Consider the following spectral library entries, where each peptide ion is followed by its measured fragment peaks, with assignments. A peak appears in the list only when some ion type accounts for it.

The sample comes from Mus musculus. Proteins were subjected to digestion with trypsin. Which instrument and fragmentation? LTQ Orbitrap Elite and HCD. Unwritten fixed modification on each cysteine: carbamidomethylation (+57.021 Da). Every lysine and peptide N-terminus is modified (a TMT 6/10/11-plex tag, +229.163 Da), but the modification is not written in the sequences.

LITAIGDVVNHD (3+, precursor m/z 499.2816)
1) (110.0715,584) imm H
2) (230.1700,547) tag ion
3) (252.1091,229) internal-NH
4) (253.0936,167) y2-H2O
5) (271.1038,651) y2
6) (272.1241,90) internal-GDV
7) (315.2590,214) a1
8) (343.2544,733) b1
9) (368.1208,211) y3-NH3
10) (385.1487,282) y3
11) (428.3456,94) a2
12) (456.3379,500) b2
13) (467.1893,118) y4-NH3
14) (484.2162,138) y4
15) (539.3750,564) b3-H2O
16) (557.3862,999) b3
17) (566.2627,63) y5-NH3
18) (583.2838,72) y5
19) (600.4265,217) a4
20) (610.4113,203) b4-H2O
21) (628.4213,782) b4
22) (738.3004,63) y7-NH3
23) (755.3323,106) y7
Match probability: 99%